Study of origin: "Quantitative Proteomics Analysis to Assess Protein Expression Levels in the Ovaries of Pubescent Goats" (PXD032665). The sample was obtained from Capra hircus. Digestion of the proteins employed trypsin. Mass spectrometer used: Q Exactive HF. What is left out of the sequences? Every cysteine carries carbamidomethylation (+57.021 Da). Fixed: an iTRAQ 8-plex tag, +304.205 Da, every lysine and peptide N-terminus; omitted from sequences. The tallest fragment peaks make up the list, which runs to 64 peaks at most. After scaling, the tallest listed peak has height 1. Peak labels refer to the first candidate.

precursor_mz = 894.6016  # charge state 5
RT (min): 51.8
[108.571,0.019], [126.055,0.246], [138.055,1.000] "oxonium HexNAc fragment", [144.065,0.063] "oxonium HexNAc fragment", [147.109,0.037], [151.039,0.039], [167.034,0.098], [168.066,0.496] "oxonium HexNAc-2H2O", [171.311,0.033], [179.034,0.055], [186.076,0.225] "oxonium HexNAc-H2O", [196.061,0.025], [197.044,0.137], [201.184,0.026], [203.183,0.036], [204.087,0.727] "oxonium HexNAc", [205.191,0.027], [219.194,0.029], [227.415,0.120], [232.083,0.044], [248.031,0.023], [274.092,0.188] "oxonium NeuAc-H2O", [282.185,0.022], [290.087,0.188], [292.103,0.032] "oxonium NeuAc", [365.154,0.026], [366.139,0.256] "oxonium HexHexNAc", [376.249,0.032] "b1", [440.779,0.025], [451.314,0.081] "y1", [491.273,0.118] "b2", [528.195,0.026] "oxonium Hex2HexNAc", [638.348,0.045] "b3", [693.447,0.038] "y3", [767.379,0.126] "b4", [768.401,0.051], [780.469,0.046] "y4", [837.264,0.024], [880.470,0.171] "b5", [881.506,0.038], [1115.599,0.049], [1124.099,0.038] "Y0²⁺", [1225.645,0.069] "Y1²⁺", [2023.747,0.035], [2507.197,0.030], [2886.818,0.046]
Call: ADFELPQNFTSLEK with an N-glycan of about 2222 Da, composition not settled
Certainty: 90%
Not ruled out: nothing close
Measured neutral mass: 4467.972 Da